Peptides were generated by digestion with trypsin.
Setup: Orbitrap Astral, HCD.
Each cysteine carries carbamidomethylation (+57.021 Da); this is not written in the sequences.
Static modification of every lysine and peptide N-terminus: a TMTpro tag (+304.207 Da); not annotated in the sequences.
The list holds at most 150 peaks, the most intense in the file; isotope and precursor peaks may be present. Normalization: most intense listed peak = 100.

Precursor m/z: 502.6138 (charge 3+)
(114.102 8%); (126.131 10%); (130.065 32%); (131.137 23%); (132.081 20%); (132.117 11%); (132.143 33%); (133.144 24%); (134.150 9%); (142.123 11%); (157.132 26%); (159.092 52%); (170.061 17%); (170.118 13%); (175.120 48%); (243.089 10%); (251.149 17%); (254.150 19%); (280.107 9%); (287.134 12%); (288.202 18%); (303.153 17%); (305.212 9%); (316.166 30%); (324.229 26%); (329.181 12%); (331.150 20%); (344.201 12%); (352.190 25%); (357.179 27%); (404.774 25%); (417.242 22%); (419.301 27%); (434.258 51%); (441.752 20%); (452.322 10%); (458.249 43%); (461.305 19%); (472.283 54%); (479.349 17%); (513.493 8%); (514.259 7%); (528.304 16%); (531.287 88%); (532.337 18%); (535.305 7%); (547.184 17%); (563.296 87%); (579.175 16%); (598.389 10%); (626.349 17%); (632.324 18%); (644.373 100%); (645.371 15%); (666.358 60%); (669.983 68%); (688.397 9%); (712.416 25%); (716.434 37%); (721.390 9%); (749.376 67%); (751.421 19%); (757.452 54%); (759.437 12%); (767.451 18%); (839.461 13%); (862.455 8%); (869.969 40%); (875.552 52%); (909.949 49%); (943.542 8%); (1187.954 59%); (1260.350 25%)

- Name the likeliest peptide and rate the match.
  - EEWLLNEIR 0.99

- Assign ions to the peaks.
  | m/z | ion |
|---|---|
| 644.373 | y5 |
| 531.287 | y4 |
| 563.296 | b2 |
| 749.376 | b3 |
| 757.452 | y6 |
| 159.092 | W immonium |
| 434.258 | b1 |
| 175.120 | y1 |
| 132.143 | reporter |
| 133.144 | reporter |
| 131.137 | reporter |
| 417.242 | y3 |
| 288.202 | y2 |
| 626.349 | y5-H2O |
| 645.371 | y5 M+1 |
| 126.131 | reporter |
| 305.212 | intact tag |
| 721.390 | a3 |
| 134.150 | reporter |
| 943.542 | y7 |
| 862.455 | b4 |
| 514.259 | y4-NH3 |
| 535.305 | a2 |

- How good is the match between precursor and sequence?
  Error -1.0 ppm vs. calculated m/z 502.6143.

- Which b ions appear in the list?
  b1, b2, b3 and b4.